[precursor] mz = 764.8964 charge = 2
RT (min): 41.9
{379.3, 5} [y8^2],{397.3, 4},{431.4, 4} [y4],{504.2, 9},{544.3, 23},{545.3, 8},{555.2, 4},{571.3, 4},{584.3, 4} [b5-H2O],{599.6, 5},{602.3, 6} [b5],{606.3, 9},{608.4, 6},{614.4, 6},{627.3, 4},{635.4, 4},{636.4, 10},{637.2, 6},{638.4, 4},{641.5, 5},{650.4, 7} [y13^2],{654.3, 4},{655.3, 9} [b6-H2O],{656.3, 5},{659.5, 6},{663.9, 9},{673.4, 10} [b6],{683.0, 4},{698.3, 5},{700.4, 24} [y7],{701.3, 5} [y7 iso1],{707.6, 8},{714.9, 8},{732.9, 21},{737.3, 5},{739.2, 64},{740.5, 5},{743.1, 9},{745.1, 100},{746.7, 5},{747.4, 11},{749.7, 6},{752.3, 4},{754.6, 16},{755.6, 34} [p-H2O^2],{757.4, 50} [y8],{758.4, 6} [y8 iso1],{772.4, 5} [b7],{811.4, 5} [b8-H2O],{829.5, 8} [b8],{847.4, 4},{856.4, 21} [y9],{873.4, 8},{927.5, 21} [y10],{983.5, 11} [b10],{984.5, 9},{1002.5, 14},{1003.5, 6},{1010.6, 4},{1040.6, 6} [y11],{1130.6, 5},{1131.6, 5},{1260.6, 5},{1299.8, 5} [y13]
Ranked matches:
* TQQMLAVGPGDNGIK [99%]
Cleavages seen: 8 of 14
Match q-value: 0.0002
Precursor neutral mass: 1527.778 Da
Order not shown by the fragments: T1-Q2, Q3-M4, P9-G10, N12-K15

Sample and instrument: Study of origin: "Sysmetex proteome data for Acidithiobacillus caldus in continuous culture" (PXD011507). Organism(s): Acidithiobacillus caldus. Reference proteome of the acidophilic sulfur-oxidising bacterium Acidithiobacillus caldus grown axenically in continuous culture, part of a biomining project studying planktonic and biofilm cells of single and mixed acidophile cultures on chalcopyrite. Conditions of this sample: strain: DSM 8584; genome: GCF_000175575.2; setting: axenic continuous culture, 38 °C; medium: Mackintosh basal salt medium with 5 mM potassium tetrathionate, pH 2.0. Digested with trypsin. Instrument = LTQ Orbitrap Elite; fragmentation = CID. Fragment masses are of low resolution, good to about 0.5 m/z.